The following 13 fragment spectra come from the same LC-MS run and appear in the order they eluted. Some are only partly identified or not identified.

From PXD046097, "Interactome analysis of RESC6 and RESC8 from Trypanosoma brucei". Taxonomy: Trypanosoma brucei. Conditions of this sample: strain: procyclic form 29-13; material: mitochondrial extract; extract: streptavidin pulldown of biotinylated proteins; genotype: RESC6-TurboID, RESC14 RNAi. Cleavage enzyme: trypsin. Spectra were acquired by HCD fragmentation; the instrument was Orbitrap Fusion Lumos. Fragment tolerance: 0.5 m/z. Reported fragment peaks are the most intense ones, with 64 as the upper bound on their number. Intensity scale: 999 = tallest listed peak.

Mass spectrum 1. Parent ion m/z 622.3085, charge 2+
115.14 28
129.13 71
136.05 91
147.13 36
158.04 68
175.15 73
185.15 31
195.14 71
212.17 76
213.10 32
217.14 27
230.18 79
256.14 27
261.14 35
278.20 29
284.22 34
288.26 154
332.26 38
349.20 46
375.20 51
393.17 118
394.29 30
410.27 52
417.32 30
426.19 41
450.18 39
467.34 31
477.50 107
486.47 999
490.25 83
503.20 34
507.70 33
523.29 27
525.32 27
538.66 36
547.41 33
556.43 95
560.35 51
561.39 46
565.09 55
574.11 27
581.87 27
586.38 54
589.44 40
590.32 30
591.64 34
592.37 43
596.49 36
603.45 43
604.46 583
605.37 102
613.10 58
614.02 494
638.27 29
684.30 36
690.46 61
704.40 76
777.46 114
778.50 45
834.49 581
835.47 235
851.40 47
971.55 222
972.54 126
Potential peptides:
1) DR(+0.98)HGSSSVELR, 0.85
Modifications: citrullination on R2
Formula: C49H82N18O20
Error: +5.8 ppm
Residues the ladder does not order: D1-R2, S7-V8
Interpreted peaks: 175.15 y1, 288.26 y2, 417.32 y3, 603.45 y5, 690.46 y6, 777.46 y7, 834.49 y8, 971.55 y9, 486.47 y9^2, 410.27 b3, 467.34 b4, 586.38 y5-NH3, 477.50 y9-H2O^2, 256.14 b2-NH3, 393.17 b3-NH3, 450.18 b4-NH3, 394.29 b3-NH3 13C, 778.50 y7 13C, 835.47 y8 13C, 972.54 y9 13C

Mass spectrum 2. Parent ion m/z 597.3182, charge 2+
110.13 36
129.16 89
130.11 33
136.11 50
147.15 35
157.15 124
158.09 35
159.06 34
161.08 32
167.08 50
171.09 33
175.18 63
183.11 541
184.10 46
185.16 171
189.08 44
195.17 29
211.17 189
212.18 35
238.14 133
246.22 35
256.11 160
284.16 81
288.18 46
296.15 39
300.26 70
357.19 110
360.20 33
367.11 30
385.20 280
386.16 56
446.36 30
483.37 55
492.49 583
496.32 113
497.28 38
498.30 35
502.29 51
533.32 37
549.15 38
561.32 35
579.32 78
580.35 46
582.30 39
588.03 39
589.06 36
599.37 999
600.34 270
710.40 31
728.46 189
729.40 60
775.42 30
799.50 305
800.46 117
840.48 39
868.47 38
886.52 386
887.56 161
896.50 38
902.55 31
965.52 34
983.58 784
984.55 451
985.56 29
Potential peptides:
1) PLPSAEPAANAR, 0.99
Modifications: none
Formula: C51H84N16O17
Error: +1.5 ppm
Residues the ladder does not order: P1-L2
Interpreted peaks: 175.18 y1, 246.22 y2, 360.20 y3, 502.29 y5, 599.37 y6, 300.26 y6^2, 728.46 y7, 799.50 y8, 886.52 y9, 983.58 y10, 492.49 y10^2, 211.17 b2, 157.15 y1-H2O, 582.30 y6-NH3, 710.40 y7-H2O, 868.47 y9-H2O, 965.52 y10-H2O, 183.11 a2, 600.34 y6 13C, 729.40 y7 13C, 800.46 y8 13C, 887.56 y9 13C, 984.55 y10 13C

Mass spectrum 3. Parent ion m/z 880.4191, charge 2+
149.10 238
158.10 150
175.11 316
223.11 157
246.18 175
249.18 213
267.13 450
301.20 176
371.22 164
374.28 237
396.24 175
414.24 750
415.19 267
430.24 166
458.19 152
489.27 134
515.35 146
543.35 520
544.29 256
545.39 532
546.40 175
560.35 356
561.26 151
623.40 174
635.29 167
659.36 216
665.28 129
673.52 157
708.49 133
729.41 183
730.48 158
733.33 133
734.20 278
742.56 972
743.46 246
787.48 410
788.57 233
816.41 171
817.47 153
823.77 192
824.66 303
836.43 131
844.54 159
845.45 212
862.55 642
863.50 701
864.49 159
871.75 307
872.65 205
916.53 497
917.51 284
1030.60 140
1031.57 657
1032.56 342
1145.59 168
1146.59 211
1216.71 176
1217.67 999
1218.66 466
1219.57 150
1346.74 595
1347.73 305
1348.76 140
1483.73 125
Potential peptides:
1) IYHEWN(+0.98)EGGKPC(+57.02)LR, 0.98
Modifications: deamidation on N6 and carbamidomethylation on C12
Formula: C78H114N22O23S
Error: +5.0 ppm
Residues the ladder does not order: I1-Y2, P11-L13
Interpreted peaks: 175.11 y1, 545.39 y4, 673.52 y5, 730.48 y6, 787.48 y7, 916.53 y8, 1031.57 y9, 1217.67 y10, 1346.74 y11, 1483.73 y12, 742.56 y12^2, 414.24 b3, 543.35 b4, 729.41 b5, 844.54 b6, 1030.60 b8, 158.10 y1-NH3, 430.24 y3-H2O, 396.24 b3-H2O, 249.18 a2, 515.35 a4, 816.41 a6, 871.75 prec-H2O^2, 415.19 b3 13C, 546.40 y4 13C, 788.57 y7 13C, 917.51 y8 13C, 1032.56 y9 13C, 1218.66 y10 13C, 1347.73 y11 13C

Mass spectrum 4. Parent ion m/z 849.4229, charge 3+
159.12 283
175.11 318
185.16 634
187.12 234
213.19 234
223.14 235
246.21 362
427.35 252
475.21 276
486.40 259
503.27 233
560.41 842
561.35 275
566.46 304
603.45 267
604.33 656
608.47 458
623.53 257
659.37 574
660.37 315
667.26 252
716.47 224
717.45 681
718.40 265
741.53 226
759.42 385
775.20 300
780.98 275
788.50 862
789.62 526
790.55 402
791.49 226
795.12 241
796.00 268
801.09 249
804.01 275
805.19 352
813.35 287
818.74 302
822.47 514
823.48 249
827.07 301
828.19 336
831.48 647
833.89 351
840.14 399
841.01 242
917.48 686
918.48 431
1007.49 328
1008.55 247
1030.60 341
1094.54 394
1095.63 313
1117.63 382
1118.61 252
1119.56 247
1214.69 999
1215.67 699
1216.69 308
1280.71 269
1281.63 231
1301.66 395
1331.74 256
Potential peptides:
1) IVKKEEEDIC(+57.02)SPSLEALEENGR isolated at M+1, 0.99
Modifications: carbamidomethylation on C10
Formula: C106H177N29O41S
Residues the ladder does not order: I1-V2, K3-D8, I9-C10, E19-G21
Interpreted peaks: 175.11 y1, 475.21 y4, 604.33 y5, 717.45 y6, 788.50 y7, 917.48 y8, 1030.60 y9, 1117.63 y10, 1214.69 y11, 1301.66 y12, 213.19 b2, 486.40 b8^2, 1331.74 b11, 185.16 a2, 718.40 y6 13C, 789.62 y7 13C, 918.48 y8 13C, 1118.61 y10 13C, 1215.67 y11 13C

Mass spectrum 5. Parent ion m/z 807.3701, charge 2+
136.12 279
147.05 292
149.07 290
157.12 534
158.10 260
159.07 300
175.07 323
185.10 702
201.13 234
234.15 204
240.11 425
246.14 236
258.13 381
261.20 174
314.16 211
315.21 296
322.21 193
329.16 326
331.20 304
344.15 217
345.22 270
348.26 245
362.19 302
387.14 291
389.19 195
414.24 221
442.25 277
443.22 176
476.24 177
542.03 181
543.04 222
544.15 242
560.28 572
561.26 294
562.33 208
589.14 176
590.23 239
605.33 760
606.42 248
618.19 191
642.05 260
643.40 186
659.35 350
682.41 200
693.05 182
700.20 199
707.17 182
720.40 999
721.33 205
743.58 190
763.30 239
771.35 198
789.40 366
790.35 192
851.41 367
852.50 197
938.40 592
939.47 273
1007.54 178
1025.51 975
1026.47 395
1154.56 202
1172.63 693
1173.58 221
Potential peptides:
1) LAEQFSSMN(+0.98)GWQSK, 0.98
Modifications: deamidation on N9
Formula: C70H104N18O24S
Error: +4.0 ppm
Residues the ladder does not order: L1-A2, G10-W11
Interpreted peaks: 147.05 y1, 234.15 y2, 362.19 y3, 605.33 y5, 720.40 y6, 851.41 y7, 938.40 y8, 1025.51 y9, 1172.63 y10, 185.10 b2, 314.16 b3, 442.25 b4, 763.30 b7, 345.22 y3-NH3, 1154.56 y10-H2O, 659.35 b6-NH3, 157.12 a2, 414.24 a4, 159.07 immonium W, 606.42 y5 13C, 721.33 y6 13C, 852.50 y7 13C, 939.47 y8 13C, 1026.47 y9 13C, 1173.58 y10 13C

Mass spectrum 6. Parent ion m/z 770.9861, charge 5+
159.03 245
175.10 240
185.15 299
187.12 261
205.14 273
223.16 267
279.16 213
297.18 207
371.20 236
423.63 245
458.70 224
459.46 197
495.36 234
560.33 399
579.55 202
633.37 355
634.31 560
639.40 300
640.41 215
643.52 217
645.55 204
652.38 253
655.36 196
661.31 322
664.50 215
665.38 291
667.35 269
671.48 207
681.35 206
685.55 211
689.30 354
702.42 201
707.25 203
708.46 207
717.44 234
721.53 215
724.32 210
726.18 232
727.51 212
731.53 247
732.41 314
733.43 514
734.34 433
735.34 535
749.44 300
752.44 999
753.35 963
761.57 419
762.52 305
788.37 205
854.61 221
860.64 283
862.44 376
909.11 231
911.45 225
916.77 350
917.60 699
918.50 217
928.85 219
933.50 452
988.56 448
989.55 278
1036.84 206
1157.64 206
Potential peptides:
1) ADYKPSSPAALGLGGIAVHSSPSHGFVQNAAESQQQSR isolated at M+1, 0.85
Modifications: none
Formula: C165H257N51O56
Residues the ladder does not order: A1-D2, Y3-S7, P8-A9, L11-L13, G14-A30, S33-S37
Interpreted peaks: 175.10 y1, 733.43 y6, 862.44 y7, 933.50 y8, 860.64 y25^3, 187.12 b2, 749.44 b7, 917.60 b9, 988.56 b10, 732.41 b7-NH3, 918.50 b9 13C, 989.55 b10 13C

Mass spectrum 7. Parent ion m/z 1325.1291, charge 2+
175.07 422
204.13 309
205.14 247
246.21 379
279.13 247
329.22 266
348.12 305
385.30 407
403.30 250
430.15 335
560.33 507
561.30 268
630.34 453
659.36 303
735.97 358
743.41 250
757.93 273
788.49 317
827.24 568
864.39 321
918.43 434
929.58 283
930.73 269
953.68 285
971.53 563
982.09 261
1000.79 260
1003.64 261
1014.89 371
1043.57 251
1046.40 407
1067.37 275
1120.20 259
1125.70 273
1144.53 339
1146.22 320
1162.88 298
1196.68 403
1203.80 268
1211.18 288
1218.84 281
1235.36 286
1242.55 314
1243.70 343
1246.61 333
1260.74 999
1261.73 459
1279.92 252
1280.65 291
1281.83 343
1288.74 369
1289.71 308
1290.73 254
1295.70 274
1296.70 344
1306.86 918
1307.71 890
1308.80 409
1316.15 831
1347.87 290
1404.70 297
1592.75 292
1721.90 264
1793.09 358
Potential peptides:
1) DTAAAEALLAESTGGEDKPTEESEVK isolated at M+1, 0.90
Modifications: none
Formula: C109H178N28O48
Residues the ladder does not order: D1-A5, E6-A7, S12-T13, G15-D17, P19-E24, V25-K26
Interpreted peaks: 246.21 y2, 918.43 y8, 1046.40 y9, 1347.87 y12, 1404.70 y13, 1592.75 y15, 1721.90 y16, 1793.09 y17, 953.68 y18^2, 430.15 b5, 630.34 b7, 743.41 b8, 1125.70 b12-H2O

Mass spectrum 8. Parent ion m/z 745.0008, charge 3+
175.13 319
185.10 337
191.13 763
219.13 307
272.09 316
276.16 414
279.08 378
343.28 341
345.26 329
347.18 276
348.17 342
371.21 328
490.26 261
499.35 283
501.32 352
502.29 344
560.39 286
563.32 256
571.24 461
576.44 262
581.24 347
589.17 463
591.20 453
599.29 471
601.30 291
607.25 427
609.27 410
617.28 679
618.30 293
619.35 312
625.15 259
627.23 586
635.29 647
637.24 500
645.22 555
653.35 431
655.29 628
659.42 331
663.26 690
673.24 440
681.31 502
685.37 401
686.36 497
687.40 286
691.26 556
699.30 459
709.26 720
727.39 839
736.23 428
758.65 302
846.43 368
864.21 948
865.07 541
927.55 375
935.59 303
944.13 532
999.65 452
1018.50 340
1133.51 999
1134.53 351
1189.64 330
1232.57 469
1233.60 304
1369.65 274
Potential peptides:
1) AFQC(+57.02)PIFHVN(+0.98)GDC(+57.02)PEDVAR, 0.98
Modifications: carbamidomethylation on C4, deamidation on N10 and carbamidomethylation on C13
Formula: C96H141N27O31S2
Error: +3.5 ppm
Residues the ladder does not order: A1-F2, P5-F7, E15-D16, V17-A18
Interpreted peaks: 175.13 y1, 345.26 y3, 589.17 y5, 686.36 y6, 846.43 y7, 1018.50 y9, 1133.51 y10, 1232.57 y11, 685.37 y12^2, 864.21 y15^2, 576.44 y15^3, 944.13 y16^2, 219.13 b2, 347.18 b3, 637.24 b11^2, 490.26 b4-NH3, 699.30 b6-H2O, 191.13 a2, 1369.65 y12 or b12-H2O, 687.40 y6 13C, 1134.53 y10 13C, 1233.60 y11 13C

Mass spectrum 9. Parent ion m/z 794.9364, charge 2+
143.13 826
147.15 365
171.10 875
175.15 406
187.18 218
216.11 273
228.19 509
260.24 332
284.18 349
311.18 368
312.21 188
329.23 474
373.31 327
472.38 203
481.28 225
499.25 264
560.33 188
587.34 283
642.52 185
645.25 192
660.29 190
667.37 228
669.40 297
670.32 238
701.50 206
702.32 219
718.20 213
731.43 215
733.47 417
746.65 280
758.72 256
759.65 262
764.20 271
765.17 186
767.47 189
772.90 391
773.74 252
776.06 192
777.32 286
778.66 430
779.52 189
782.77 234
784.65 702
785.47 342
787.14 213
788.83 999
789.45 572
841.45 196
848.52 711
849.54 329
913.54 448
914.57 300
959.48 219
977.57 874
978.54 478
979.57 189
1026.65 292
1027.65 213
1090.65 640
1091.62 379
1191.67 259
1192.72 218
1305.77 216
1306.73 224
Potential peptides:
1) AVLNTLEN(+0.98)NM(+15.99)VLLK, 0.95
2) AVLNTLENN(+0.98)M(+15.99)VLLK, 0.05
Modifications: deamidation on N8 and oxidation on M10
Formula: C69H121N17O23S
Error: +2.5 ppm
Residues the ladder does not order: N9-M10
Interpreted peaks, assuming the first: 147.15 y1, 260.24 y2, 373.31 y3, 472.38 y4, 733.47 y6, 848.52 y7, 977.57 y8, 1090.65 y9, 1191.67 y10, 1305.77 y11, 759.65 y13^2, 171.10 b2, 284.18 b3, 499.25 b5, 959.48 y8-H2O, 481.28 b5-H2O, 143.13 a2, 849.54 y7 13C, 978.54 y8 13C, 1091.62 y9 13C, 1192.72 y10 13C

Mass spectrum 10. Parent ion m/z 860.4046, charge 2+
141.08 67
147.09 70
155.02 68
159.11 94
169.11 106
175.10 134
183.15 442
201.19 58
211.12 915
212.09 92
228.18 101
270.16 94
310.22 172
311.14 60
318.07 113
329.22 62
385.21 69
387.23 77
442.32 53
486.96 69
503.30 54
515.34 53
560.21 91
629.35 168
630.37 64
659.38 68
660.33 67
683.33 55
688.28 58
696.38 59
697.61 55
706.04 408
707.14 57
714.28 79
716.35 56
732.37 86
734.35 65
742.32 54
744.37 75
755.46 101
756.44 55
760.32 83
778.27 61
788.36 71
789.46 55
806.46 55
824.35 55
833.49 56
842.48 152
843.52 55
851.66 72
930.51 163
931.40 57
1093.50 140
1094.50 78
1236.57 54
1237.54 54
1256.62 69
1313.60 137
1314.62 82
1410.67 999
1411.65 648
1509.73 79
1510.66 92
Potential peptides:
1) PIVPGYYGEDQNPDR, 0.99
Modifications: none
Formula: C76H110N20O26
Error: +2.7 ppm
Residues the ladder does not order: P1-I2, G8-E9, Q11-N12, P13-D14
Interpreted peaks: 175.10 y1, 387.23 y3, 629.35 y5, 744.37 y6, 930.51 y8, 1093.50 y9, 1256.62 y10, 1313.60 y11, 1410.67 y12, 706.04 y12^2, 1509.73 y13, 755.46 y13^2, 211.12 b2, 310.22 b3, 183.15 a2, 851.66 prec-H2O^2, 630.37 y5 13C, 931.40 y8 13C, 1094.50 y9 13C, 1314.62 y11 13C, 1411.65 y12 13C, 1510.66 y13 13C

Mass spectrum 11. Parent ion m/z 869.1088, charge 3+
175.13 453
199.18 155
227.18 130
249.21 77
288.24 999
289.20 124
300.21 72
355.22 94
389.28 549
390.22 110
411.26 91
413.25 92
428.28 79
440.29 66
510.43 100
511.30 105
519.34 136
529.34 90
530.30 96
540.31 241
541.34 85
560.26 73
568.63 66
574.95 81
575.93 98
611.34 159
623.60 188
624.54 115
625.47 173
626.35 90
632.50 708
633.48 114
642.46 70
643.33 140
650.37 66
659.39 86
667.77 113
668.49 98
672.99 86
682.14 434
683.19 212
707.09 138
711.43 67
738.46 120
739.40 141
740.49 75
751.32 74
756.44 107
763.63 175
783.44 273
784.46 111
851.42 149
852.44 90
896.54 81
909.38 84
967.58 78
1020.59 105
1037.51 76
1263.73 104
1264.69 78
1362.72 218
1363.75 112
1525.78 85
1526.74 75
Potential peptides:
1) ILQSAQHNQQDVYIALTAAC(+47.98)TLR, 0.90
Modifications: trioxidation on C20
Formula: C110H181N33O38S
Error: +3.1 ppm
Residues the ladder does not order: S4-Q9, T17-A18
Interpreted peaks: 175.13 y1, 288.24 y2, 389.28 y3, 540.31 y4, 611.34 y5, 783.44 y7, 896.54 y8, 967.58 y9, 751.32 y20^3, 227.18 b2, 355.22 b3, 1020.59 b9, 574.95 b10^2, 1263.73 b11, 632.50 b11^2, 1362.72 b12, 682.14 b12^2, 1525.78 b13, 763.63 b13^2, 672.99 b12-H2O^2, 199.18 a2, 390.22 y3 13C, 541.34 y4 13C, 784.46 y7 13C, 1264.69 b11 13C, 1363.75 b12 13C, 1526.74 b13 13C

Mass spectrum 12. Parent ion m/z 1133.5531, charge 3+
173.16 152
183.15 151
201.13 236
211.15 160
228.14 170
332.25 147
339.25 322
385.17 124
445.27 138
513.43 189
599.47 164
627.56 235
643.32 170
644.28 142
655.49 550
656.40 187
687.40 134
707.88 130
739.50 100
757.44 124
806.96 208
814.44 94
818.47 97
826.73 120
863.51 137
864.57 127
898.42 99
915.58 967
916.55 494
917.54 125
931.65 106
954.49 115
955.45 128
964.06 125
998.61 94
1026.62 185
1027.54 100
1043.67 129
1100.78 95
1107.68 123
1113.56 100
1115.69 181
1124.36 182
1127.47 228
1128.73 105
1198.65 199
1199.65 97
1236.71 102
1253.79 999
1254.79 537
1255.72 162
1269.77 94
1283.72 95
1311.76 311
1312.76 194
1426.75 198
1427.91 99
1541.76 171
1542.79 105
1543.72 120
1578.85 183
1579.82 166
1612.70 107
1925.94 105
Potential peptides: no reliable match

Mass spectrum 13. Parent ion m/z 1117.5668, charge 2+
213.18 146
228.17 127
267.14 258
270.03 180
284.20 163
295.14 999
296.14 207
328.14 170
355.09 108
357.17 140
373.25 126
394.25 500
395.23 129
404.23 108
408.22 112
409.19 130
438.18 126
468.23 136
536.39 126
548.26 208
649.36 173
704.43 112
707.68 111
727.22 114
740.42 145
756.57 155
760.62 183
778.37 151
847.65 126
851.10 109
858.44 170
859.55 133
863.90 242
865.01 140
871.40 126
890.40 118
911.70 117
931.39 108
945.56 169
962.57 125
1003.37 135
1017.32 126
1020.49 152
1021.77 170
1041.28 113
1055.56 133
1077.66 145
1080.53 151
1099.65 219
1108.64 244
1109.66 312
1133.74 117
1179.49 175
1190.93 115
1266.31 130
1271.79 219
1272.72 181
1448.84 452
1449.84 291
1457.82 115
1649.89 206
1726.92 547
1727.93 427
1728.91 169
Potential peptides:
1) FFVLPGDSVYYGQIVGENTK isolated at M+1, 0.99
Modifications: none
Formula: C105H153N23O31
Residues the ladder does not order: P5-D7, S8-V9, G12-Q13, I14-V15, G16-K20
Interpreted peaks: 548.26 y5, 760.62 y7, 945.56 y9, 1108.64 y10, 1271.79 y11, 1457.82 y13, 1726.92 y16, 295.14 b2, 394.25 b3, 962.57 b9, 267.14 a2, 395.23 b3 13C, 1272.72 y11 13C, 1727.93 y16 13C